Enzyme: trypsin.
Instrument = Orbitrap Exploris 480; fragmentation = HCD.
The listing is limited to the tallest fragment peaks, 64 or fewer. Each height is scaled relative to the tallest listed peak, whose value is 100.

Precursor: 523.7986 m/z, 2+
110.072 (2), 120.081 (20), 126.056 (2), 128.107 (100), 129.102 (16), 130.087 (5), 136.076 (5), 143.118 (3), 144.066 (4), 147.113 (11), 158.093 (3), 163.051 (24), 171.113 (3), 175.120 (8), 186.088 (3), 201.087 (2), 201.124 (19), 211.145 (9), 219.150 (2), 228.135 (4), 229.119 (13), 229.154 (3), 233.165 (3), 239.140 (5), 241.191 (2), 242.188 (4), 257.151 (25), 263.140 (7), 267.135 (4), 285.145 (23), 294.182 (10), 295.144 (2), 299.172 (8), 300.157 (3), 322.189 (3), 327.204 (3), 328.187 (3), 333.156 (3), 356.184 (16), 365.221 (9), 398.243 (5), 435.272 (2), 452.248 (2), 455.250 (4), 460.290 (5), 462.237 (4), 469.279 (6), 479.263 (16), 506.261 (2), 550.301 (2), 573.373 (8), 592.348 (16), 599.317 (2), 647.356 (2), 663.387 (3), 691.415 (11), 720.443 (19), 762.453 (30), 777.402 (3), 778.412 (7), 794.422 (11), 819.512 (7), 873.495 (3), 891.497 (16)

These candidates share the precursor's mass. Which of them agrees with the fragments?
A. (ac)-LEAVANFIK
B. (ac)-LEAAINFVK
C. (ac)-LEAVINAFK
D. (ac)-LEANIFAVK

Choice C, (ac)-LEAVINAFK. Number of matched b and y ions: 8 for A, 6 for B, 11 for C and 6 for D.

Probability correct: 0.85
Peak annotations:
147.113  y1
294.182  y2
365.221  y3
479.263  y4
592.348  y5
691.415  y6
762.453  y7
891.497  y8
285.145  b2
356.184  b3
455.250  b4
129.102  y1-H2O
130.087  y1-NH3
462.237  y4-NH3
267.135  b2-H2O
128.107  a1
257.151  a2
328.187  a3
143.118  AV-CO internal
158.093  NA-CO internal
171.113  AV internal
186.088  NA internal
201.087  EA internal
228.135  IN internal
299.172  INA internal
300.157  EAV internal
327.204  VIN internal
333.156  NAF internal
398.243  AVIN internal
120.081  imm. F